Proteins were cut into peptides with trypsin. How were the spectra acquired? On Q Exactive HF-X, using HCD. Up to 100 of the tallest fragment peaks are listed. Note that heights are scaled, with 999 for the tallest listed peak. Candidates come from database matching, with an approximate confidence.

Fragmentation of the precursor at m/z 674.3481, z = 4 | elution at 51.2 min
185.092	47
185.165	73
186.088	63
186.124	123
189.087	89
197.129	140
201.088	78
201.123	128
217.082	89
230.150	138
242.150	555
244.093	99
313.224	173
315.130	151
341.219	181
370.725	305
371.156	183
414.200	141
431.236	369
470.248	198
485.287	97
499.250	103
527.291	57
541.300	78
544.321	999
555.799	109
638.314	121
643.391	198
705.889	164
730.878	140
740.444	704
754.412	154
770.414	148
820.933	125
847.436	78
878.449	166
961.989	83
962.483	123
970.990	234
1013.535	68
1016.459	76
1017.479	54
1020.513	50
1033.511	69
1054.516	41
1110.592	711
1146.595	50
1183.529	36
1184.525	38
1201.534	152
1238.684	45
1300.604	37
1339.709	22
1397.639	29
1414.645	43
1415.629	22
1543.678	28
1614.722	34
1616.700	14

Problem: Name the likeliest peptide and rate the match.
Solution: {"AGLVAENVGQDTEATKPSADPVIQQR": "very high"}

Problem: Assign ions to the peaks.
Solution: 185.092 is internal-PS | 186.088 is internal-GQ | 189.087 is internal-DT-CO | 197.129 is internal-PV | 201.088 is internal-AE | 217.082 is internal-DT | 230.150 is internal-TK | 242.150 is b3+ | 244.093 is internal-EN | 313.224 is a4+ | 315.130 is internal-AEN | 341.219 is b4+ | 370.725 is y6++ | 371.156 is internal-PSAD | 414.200 is internal-VAEN | 431.236 is y3+ | 527.291 is y4-NH3+ | 541.300 is b6+ | 544.321 is y4+ | 555.799 is y10++ | 638.314 is b7-NH3+ | 643.391 is y5+ | 705.889 is y13++ | 740.444 is y6+ | 754.412 is b8+ | 770.414 is y14++ | 820.933 is y15++ | 878.449 is y16++ | 961.989 is y18-H2O++ | 962.483 is y18-NH3++ | 970.990 is y18++ | 1013.535 is y9+ | 1020.513 is y19++ | 1054.516 is b11+ | 1110.592 is y10+ | 1238.684 is y11+